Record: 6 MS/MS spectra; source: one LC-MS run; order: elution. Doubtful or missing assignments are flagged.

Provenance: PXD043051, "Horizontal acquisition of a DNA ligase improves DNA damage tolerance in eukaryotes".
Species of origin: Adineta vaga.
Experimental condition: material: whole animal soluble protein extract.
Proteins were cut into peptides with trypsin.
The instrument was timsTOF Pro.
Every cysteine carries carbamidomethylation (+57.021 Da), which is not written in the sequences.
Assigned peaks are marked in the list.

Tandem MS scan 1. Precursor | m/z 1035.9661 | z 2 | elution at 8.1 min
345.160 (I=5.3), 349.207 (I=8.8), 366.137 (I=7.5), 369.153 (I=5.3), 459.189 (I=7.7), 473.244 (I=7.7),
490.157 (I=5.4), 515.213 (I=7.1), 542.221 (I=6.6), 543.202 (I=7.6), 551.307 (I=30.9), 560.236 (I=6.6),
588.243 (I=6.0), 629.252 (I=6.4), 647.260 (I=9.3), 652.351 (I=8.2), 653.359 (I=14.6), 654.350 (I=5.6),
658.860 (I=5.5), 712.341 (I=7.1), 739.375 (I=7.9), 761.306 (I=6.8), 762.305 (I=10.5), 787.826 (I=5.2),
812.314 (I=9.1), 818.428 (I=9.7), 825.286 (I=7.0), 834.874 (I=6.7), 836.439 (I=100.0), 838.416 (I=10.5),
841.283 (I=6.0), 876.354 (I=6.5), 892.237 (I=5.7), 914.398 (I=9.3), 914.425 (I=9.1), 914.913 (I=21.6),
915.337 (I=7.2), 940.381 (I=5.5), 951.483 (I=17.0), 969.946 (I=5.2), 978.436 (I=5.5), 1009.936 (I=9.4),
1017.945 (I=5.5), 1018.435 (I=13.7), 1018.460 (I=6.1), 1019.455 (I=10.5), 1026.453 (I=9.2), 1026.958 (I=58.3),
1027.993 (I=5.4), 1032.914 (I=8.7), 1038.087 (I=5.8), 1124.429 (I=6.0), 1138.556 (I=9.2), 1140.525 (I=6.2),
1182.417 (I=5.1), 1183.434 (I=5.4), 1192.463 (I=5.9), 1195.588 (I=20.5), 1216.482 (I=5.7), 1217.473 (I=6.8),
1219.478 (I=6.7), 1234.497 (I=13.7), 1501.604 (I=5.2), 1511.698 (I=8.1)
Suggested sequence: no reliable match

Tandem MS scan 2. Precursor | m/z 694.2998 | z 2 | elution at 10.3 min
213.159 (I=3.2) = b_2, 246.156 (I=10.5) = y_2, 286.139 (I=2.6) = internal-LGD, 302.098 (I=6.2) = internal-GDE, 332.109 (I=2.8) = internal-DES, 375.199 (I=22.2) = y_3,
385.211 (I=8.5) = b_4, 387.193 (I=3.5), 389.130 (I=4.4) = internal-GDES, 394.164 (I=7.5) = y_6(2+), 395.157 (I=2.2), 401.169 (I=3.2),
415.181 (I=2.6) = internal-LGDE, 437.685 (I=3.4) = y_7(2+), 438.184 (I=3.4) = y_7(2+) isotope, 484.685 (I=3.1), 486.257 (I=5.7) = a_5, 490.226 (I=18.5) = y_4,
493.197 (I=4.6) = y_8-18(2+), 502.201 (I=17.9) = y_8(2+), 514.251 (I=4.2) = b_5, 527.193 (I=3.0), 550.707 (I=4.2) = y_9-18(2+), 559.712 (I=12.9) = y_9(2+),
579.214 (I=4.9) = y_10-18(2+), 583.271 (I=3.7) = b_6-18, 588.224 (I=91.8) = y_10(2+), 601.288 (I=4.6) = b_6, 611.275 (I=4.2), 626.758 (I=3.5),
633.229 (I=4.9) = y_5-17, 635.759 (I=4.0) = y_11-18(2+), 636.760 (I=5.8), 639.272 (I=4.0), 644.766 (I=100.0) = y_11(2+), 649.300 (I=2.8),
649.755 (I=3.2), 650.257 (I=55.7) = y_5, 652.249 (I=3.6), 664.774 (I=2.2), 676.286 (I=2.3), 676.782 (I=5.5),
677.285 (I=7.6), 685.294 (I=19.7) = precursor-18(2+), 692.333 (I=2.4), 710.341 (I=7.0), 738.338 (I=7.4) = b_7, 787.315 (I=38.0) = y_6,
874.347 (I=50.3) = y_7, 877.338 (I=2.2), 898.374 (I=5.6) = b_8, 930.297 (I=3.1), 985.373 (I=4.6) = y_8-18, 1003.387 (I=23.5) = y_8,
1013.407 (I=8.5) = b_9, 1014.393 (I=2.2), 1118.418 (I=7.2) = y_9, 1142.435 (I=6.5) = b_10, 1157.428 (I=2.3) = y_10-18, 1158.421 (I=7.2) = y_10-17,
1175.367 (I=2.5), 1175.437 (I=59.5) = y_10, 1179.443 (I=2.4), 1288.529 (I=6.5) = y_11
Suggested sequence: VLGDESHCDEAR
Confidence in the match: 0.99
Share of listed intensity explained: 89%
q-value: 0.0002

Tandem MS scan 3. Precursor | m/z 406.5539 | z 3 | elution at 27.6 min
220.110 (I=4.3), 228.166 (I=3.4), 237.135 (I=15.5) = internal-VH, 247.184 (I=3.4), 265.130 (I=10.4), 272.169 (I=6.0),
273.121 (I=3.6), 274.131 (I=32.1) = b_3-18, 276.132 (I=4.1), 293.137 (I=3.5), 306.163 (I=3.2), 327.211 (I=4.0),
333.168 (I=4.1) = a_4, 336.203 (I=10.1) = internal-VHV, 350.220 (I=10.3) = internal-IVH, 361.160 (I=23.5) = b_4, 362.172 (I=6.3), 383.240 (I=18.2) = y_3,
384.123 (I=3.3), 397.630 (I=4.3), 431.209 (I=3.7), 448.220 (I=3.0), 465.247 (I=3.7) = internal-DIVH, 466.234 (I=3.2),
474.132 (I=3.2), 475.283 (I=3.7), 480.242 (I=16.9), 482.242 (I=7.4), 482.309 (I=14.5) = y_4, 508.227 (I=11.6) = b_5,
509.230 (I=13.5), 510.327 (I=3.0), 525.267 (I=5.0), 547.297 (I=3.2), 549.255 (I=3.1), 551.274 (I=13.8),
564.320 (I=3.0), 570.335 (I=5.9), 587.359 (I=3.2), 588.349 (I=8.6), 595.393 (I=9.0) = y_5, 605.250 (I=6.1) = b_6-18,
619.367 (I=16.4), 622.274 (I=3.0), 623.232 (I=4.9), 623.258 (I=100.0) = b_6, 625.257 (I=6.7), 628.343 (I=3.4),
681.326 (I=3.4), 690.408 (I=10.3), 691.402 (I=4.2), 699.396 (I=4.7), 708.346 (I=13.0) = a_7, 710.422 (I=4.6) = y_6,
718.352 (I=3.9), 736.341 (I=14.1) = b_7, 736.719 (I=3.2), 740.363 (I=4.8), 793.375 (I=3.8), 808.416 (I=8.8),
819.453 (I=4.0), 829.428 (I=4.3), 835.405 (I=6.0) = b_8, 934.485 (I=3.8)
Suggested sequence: HPGS(-18.01)FDIVHVK
Confidence in the match: 0.75
Not ruled out: anything else (0.25)

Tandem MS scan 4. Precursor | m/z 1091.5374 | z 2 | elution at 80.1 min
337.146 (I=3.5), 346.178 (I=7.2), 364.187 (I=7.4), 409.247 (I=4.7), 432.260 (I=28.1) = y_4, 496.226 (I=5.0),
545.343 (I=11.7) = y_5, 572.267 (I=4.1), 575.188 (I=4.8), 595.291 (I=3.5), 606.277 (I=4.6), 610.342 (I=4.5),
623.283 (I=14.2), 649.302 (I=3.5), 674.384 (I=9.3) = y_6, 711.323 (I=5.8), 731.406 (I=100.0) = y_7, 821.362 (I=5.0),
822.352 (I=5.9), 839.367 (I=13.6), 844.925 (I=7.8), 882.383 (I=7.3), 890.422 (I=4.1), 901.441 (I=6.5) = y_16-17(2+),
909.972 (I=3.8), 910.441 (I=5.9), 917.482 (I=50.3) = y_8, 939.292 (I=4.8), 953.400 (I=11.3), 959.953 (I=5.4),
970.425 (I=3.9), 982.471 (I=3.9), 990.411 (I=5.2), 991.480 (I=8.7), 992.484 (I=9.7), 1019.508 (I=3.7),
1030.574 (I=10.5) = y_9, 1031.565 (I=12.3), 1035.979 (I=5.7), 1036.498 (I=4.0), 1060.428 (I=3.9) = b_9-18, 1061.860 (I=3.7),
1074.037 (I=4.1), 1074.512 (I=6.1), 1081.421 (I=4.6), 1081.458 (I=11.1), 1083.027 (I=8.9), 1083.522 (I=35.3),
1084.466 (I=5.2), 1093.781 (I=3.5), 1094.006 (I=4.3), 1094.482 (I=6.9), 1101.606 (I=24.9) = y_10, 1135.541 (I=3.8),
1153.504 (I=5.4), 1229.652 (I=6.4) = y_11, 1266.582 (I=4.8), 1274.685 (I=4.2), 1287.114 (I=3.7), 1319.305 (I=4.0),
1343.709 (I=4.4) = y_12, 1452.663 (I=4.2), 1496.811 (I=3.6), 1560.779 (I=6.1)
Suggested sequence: LSCMQSENQALWGEIGSLR picked at isotope +3
Confidence in the match: 0.85
Not ruled out: anything else (0.15)
Share of listed intensity explained: 43%
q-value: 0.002

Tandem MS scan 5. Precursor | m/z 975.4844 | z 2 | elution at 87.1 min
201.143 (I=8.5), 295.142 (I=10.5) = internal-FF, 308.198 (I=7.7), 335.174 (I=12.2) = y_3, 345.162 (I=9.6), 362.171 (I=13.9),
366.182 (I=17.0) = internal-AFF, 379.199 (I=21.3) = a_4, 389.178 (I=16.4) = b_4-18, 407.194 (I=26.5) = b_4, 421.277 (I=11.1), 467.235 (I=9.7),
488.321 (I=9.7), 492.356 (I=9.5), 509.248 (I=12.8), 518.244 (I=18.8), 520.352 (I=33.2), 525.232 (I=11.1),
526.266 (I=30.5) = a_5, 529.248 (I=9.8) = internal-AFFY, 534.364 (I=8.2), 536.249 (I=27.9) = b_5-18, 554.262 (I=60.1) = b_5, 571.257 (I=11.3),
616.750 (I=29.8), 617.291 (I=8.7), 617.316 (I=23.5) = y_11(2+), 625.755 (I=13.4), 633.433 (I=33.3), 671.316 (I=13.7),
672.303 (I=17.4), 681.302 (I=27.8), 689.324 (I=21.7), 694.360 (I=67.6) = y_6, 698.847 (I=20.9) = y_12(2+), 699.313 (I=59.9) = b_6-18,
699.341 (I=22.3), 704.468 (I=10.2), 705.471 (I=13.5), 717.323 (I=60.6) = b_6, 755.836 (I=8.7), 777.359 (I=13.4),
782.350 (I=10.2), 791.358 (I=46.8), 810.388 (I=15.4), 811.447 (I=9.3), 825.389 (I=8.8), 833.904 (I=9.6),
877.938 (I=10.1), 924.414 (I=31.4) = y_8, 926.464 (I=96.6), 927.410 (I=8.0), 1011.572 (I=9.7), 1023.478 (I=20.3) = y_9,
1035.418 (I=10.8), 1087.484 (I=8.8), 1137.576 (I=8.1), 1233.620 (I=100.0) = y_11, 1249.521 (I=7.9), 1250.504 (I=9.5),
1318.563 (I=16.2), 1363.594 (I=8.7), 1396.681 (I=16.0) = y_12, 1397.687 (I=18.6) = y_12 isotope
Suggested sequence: STAFFYPLVDDPYVMGK
Confidence in the match: 0.85
Not ruled out: anything else (0.15)
Share of listed intensity explained: 48%
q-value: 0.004

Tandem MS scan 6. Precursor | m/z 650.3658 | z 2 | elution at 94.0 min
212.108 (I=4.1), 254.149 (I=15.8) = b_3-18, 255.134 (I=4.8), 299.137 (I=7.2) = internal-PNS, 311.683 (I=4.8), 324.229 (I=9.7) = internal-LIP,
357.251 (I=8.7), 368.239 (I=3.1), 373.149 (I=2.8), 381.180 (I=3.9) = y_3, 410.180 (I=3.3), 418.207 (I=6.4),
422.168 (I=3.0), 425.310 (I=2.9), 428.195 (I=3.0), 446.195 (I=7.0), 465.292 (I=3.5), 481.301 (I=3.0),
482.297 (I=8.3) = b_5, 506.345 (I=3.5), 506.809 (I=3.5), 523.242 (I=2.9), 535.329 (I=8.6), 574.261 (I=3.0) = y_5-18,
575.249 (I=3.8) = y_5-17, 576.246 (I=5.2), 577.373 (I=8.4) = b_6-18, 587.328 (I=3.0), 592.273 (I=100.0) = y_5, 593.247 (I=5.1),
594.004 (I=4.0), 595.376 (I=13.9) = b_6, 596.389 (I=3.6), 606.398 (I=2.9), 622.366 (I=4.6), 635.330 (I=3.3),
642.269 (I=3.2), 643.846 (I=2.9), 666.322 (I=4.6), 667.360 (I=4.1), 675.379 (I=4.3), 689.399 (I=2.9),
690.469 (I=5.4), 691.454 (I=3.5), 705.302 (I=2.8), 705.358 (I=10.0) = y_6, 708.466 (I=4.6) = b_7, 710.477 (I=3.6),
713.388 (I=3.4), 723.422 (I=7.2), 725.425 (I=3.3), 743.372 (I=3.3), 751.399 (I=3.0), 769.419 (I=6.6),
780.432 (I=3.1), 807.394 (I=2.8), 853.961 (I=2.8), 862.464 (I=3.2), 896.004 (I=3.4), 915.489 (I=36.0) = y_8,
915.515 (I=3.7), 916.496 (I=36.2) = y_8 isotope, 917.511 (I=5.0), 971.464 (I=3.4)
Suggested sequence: ASLIPLLPNSFQ
Confidence in the match: 0.80
Not ruled out: anything else (0.20)